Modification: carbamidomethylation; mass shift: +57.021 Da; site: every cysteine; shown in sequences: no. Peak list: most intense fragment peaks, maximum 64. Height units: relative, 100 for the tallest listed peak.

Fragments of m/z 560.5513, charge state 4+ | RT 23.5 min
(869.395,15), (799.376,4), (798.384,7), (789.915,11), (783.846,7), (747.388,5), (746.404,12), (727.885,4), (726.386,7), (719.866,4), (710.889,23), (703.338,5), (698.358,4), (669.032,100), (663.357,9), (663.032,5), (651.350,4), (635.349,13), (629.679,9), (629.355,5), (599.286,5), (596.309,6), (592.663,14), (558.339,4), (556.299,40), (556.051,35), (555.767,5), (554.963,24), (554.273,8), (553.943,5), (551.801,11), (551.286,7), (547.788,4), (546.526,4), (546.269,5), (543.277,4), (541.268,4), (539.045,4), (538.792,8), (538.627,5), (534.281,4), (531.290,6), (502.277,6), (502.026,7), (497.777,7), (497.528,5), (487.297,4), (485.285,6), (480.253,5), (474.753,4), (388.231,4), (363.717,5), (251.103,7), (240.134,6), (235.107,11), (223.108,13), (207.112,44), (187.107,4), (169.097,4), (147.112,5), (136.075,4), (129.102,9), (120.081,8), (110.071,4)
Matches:
* SFTQLAHLQKHHLVHTGER [almost certain, 99%]
PTMs: none
Molecular formula: C99H155N33O27
Calculated monoisotopic mass: 2238.1770 Da
Precursor mass error: -0.4 ppm
Intensity explained: 56%
Bond coverage: 10 of 18
Neutral mass: 2238.176 Da
Order not fixed by the main ion series: H7-K10, H12-L13, H15-R19
Fragment matches: y(5) at 599.29; y(6) +V at 698.36; y(8)^2 +HL at 474.75; y(9)^2 +H at 543.28; y(13)^3 at 531.29; y(14)^3 +A at 554.96; y(15)^3 +L at 592.66; y(16)^3 +Q at 635.35; y(17)^3 +T at 669.03; y(17)^4 at 502.03; y(18)^4 +F at 538.79; b(2) +SF at 235.11; y(4)-NH3^2 at 223.11; y(9)-H2O^2 at 534.28; a(2) at 207.11; precursor-H2O^4 at 556.05; precursor-NH3^4 at 556.30; imm H at 110.07; imm F at 120.08; y(17)^4+i at 502.28; y(18)^4+i at 539.05

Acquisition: Recorded for this sample: run type: standard. The fragmentation method was HCD. Origin: chemical peptide synthesis.